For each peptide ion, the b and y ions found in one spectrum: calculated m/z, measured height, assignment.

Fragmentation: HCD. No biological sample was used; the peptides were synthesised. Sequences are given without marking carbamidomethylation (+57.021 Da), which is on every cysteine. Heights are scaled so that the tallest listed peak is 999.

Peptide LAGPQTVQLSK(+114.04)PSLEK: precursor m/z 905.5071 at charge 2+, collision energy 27
(147.113,30) y1,
(276.155,100) y2,
(389.239,30) y3,
(467.261,90) b5,
(476.271,40) y4,
(568.309,60) b6,
(573.324,999) y5,
(667.377,130) b7,
(784.936,450) y13^2+,
(795.436,140) b8,
(813.446,729) y14^2+,
(815.462,200) y6,
(848.965,180) y15^2+,
(902.494,539) y7,
(908.520,100) b9,
(1015.578,360) y8,
(1143.637,659) y9,
(1237.690,210) b11,
(1242.705,320) y10,
(1343.753,330) y11,
(1471.812,60) y12

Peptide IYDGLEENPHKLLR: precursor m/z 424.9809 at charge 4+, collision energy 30
(175.119,160) y1,
(277.155,90) b2,
(288.203,90) y2,
(333.724,10) y5^2+,
(382.250,40) y6^2+,
(392.182,40) b3,
(401.287,150) y3,
(439.272,999) y7^2+,
(449.203,130) b4,
(503.793,50) y8^2+,
(529.382,10) y4,
(562.287,20) b5,
(568.315,260) y9^2+,
(624.857,110) y10^2+,
(653.367,210) y11^2+,
(710.881,100) y12^2+,
(763.494,20) y6,
(877.537,290) y7,
(1006.579,50) y8,
(1135.622,20) y9

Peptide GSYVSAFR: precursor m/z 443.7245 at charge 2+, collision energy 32
(145.061,50) b2,
(175.119,100) y1,
(308.124,70) b3,
(322.187,40) y2,
(393.224,100) y3,
(480.257,999) y4,
(579.325,519) y5,
(742.388,130) y6

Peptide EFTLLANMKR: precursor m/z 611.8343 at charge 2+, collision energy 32
(175.119,360) y1,
(277.118,250) b2,
(303.214,90) y2,
(366.713,100) y6^2+,
(378.166,190) b3,
(423.255,120) y7^2+,
(473.779,110) y8^2+,
(491.250,70) b4,
(547.313,80) y9^2+,
(548.297,250) y4,
(619.334,999) y5,
(732.419,909) y6,
(845.503,420) y7,
(946.550,519) y8

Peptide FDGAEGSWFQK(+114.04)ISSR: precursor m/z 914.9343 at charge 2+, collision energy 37
(175.119,230) y1,
(262.151,160) y2,
(263.103,460) b2,
(320.124,839) b3,
(349.183,579) y3,
(391.161,90) b4,
(462.267,410) y4,
(520.204,40) b5,
(664.257,20) b7,
(704.405,430) y5,
(832.464,579) y6,
(979.532,999) y7,
(1165.611,609) y8,
(1252.643,370) y9,
(1309.665,879) y10,
(1438.707,330) y11,
(1509.745,50) y12,
(1566.766,60) y13

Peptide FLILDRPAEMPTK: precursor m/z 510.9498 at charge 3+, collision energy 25
(261.160,180) b2,
(345.213,20) y3,
(374.244,20) b3,
(465.247,20) y8^2+,
(476.254,20) y4,
(522.761,60) y9^2+,
(579.303,280) y10^2+,
(635.845,999) y11^2+,
(692.387,120) y12^2+

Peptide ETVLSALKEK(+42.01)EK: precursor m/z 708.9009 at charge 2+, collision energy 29
(147.113,120) y1,
(231.098,190) b2,
(276.155,30) y2,
(330.166,290) b3,
(446.261,100) y3,
(487.779,150) y8^2+,
(530.282,30) b5,
(544.322,320) y9^2+,
(571.327,60) b10^2+,
(575.304,160) y4,
(593.856,360) y10^2+,
(601.319,30) b6,
(644.380,120) y11^2+,
(703.398,200) y5,
(816.483,270) y6,
(887.520,330) y7,
(971.541,20) b9,
(974.552,999) y8,
(1087.636,440) y9,
(1141.646,60) b10,
(1186.704,100) y10,
(1270.689,70) b11

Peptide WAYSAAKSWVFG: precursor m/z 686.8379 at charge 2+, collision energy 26
(223.108,999) y2,
(258.124,749) b2,
(322.176,60) y3,
(421.187,190) b3,
(433.232,20) y8^2+,
(508.219,60) b4,
(526.253,50) b9^2+,
(558.280,40) y10^2+,
(575.788,50) b10^2+,
(579.256,50) b5,
(649.322,40) b11^2+,
(650.293,80) b6,
(723.382,100) y6,
(778.388,40) b7,
(794.420,260) y7,
(865.457,280) y8,
(952.489,460) y9,
(1051.500,210) b9,
(1115.552,609) y10,
(1150.568,779) b10,
(1186.589,160) y11

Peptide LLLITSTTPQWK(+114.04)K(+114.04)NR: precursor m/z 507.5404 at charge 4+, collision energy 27
(175.119,20) y1,
(227.175,300) b2,
(289.162,30) y2,
(340.259,100) b3,
(395.548,120) y7^3+,
(429.230,20) y8^3+,
(453.344,20) b4,
(480.262,60) y5^2+,
(531.300,60) y3,
(544.291,20) y6^2+,
(554.391,30) b5,
(592.818,999) y7^2+,
(643.342,220) y8^2+,
(693.865,60) y9^2+,
(737.381,90) y10^2+,
(773.438,60) y4,
(787.905,150) y11^2+,
(844.447,40) y12^2+,
(959.517,100) y5,
(1087.576,20) y6,
(1184.628,50) y7

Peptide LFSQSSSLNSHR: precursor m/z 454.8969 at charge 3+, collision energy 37
(175.119,500) y1,
(257.130,30) y4^2+,
(261.160,150) b2,
(312.178,200) y2,
(313.672,30) y5^2+,
(348.192,30) b3,
(357.188,50) y6^2+,
(399.210,320) y3,
(400.704,30) y7^2+,
(444.220,40) y8^2+,
(513.253,729) y4,
(551.765,20) y10^2+,
(626.337,320) y5,
(713.369,450) y6,
(800.401,509) y7,
(887.433,999) y8,
(1015.492,70) y9,
(1102.524,40) y10

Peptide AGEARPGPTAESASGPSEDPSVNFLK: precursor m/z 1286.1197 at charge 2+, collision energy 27
(260.197,30) y2,
(407.265,60) y3,
(485.247,90) b5,
(521.308,130) y4,
(620.377,30) y5,
(804.461,999) y7,
(884.393,10) b19^2+,
(919.488,50) y8,
(1025.969,20) b22^2+,
(1037.501,60) b11,
(1044.000,10) y21^2+,
(1082.991,30) b23^2+,
(1122.051,30) y22^2+,
(1124.533,10) b12,
(1156.525,90) b24^2+,
(1157.569,160) y23^2+,
(1195.570,50) b13,
(1213.067,90) b25^2+,
(1222.090,40) y24^2+,
(1232.616,20) y11,
(1250.601,10) y25^2+,
(1282.602,40) b14,
(1289.637,30) y12,
(1339.624,30) b15,
(1376.669,10) y13,
(1523.708,20) b17,
(1534.738,20) y15,
(1652.751,30) b18,
(1767.778,460) b19

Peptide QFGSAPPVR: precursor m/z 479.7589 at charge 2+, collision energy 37
(175.119,320) y1,
(234.650,250) y4^2+,
(274.187,20) y2,
(276.134,30) b2,
(333.156,20) b3,
(371.240,240) y3,
(468.293,999) y4,
(539.330,250) y5,
(626.362,170) y6,
(683.383,889) y7,
(830.452,120) y8

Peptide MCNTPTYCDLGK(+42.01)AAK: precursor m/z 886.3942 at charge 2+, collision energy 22
(147.113,30) y1,
(218.150,40) y2,
(289.187,100) y3,
(292.078,230) b2,
(406.121,90) b3,
(459.293,20) y4,
(507.169,509) b4,
(516.314,60) y5,
(629.398,40) y6,
(633.313,120) y11^2+,
(683.837,40) y12^2+,
(705.269,20) b6,
(740.859,50) y13^2+,
(744.425,40) y7,
(820.874,90) y14^2+,
(868.333,50) b7,
(904.456,160) y8,
(1067.519,70) y9,
(1143.390,10) b9,
(1168.567,50) y10,
(1256.474,20) b10,
(1265.620,999) y11,
(1366.667,90) y12,
(1480.710,140) y13,
(1483.601,40) b12,
(1554.639,20) b13,
(1625.676,20) b14